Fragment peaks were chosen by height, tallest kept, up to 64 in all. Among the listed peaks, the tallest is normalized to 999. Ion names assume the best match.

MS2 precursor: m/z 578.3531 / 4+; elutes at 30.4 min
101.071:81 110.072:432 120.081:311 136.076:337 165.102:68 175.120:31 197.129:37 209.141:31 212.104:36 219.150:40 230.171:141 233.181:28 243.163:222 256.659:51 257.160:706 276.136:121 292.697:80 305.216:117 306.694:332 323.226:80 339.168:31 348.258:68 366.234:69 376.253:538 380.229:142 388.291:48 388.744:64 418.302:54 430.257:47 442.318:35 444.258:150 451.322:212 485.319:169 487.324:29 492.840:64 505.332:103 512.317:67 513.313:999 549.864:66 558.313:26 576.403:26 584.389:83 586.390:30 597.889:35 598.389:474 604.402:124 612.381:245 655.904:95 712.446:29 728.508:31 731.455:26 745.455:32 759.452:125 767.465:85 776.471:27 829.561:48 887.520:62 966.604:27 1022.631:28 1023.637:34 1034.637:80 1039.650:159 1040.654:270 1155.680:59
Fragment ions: 513.31 (b2), 257.16 (b2++), 376.25 (b1), 598.39 (y5++), 110.07 (immonium H), 306.69 (b3++), 120.08 (immonium F), 612.38 (b3), 451.32 (y1), 485.32 (a2), 444.26 (b5++), 380.23 (b4++), 759.45 (b4), 276.14 (internal-FQ), 305.22 (cleaved tag), 655.90 (y6++), 767.47 (y8-H2O++), 584.39 (a3), 101.07 (immonium Q), 348.26 (a1), 549.86 (y4++), 492.84 (y3++), 212.10 (internal-PN), 442.32 (y2++), 745.46 (internal-PNTK[+304.2071]), 712.45 (y7++), 776.47 (y8++), 731.46 (a4), 558.31 (b7++)
Likeliest peptide: [+304.2071]-AHVFQIDPNTK[+304.2071]K[+304.2071]
Probability: 0.99
Other possibilities: -
PTMs: a TMTpro tag on the N-terminus, a TMTpro tag on K11 and a TMTpro tag on K12; Molecular formula: C87[13C]21H175N21[15N]6O27; Share of listed intensity explained: 69%; Protein match: Homer protein homolog 1 (Homer1, Q9Z2Y3); Protein's organism: Mus musculus; Observed mass: 2309.383 Da

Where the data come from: Biological source: Mus musculus. Recorded for this sample: material: medial prefrontal cortex. Digested with trypsin. MS instrument: Orbitrap Fusion Lumos.